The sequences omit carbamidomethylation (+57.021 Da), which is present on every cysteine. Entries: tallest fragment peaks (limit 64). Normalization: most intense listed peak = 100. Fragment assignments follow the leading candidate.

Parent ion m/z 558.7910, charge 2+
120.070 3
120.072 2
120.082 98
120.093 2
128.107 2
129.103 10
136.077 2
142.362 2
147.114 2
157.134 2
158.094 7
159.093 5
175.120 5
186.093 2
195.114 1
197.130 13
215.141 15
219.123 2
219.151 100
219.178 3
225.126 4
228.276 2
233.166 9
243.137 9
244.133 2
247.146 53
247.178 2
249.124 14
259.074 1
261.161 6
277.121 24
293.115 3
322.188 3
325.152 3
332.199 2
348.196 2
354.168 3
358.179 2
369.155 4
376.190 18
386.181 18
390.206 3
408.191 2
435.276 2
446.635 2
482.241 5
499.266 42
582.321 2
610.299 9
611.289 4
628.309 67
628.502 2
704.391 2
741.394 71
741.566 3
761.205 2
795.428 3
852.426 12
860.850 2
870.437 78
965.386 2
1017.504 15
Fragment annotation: Imm-F 120.082 | y1-17 158.094 | y1 175.120 | int. EI-28 215.141 | a2 219.151 | int. EI-18 225.126 | int. EI 243.137 | b2 247.146 | int. FE-28 249.124 | int. FE 277.121 | int. ID[Dehydrated]GG 325.152 | a3 348.196 | b3-18 358.179 | y4-17 369.155 | b3 376.190 | y4 386.181 | int. FEI 390.206 | y5-17 482.241 | y5 499.266 | y6-18 610.299 | y6 628.309 | y7 741.394 | y8-18 852.426 | y8 870.437 | y9 1017.504
ID: VFEIEID[Dehydrated]GGR [fairly high, 85%]
Error: +5.7 ppm | Share of listed intensity explained: 86% | Backbone bonds with an ion: 7 of 9 | Neutral mass: 1115.567 Da | Residues whose order the peaks leave open: D7-G9

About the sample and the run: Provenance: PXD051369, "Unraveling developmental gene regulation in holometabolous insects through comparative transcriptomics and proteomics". In terms of species, the sample is from Bombyx mori. Recorded for this sample: material: whole animal; time: egg, freshly laid (white); stage: egg. Proteins were digested with trypsin. Spectra were acquired by HCD fragmentation; the instrument was Orbitrap Exploris 480.